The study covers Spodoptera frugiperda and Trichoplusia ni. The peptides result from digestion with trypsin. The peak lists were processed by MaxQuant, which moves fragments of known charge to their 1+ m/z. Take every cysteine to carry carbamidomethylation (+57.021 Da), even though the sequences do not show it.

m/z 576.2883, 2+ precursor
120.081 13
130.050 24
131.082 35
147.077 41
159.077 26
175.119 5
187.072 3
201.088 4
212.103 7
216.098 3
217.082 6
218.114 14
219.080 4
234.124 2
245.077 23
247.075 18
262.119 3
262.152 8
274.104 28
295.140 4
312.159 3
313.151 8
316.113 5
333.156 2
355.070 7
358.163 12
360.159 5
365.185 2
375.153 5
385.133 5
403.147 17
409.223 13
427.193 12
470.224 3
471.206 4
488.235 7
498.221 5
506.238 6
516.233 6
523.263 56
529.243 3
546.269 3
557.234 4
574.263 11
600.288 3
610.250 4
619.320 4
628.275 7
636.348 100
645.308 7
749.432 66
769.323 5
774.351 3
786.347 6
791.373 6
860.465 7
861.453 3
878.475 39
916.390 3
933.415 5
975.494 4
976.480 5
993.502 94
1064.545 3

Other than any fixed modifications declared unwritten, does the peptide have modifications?
None.

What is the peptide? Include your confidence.
SADELLNFSR
Est. probability: 0.99

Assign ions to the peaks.
imm. F at 120.08, a2 at 131.08, b2 at 159.08, y1 at 175.12, int(AD) at 187.07, int(DE-CO) at 217.08, int(NF-CO) at 234.12, int(DE) at 245.08, int(NF) at 262.12, y2 at 262.15, b3 at 274.10, int(ADE) at 316.11, int(DEL) at 358.16, a4 at 375.15, b4-H2O at 385.13, b4 at 403.15, y3 at 409.22, a5 at 488.24, b5-H2O at 498.22, y4-NH3 at 506.24, b5 at 516.23, y4 at 523.26, y5-NH3 at 619.32, y5 at 636.35, y6 at 749.43, y7-H2O at 860.47, y7-NH3 at 861.45, y7 at 878.48, y8-H2O at 975.49, y8-NH3 at 976.48, y8 at 993.50, y9 at 1064.55

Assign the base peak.
The peak at m/z 636.348 is the ion y5, which here means the last 5 residues (LNFSR), charge 1+.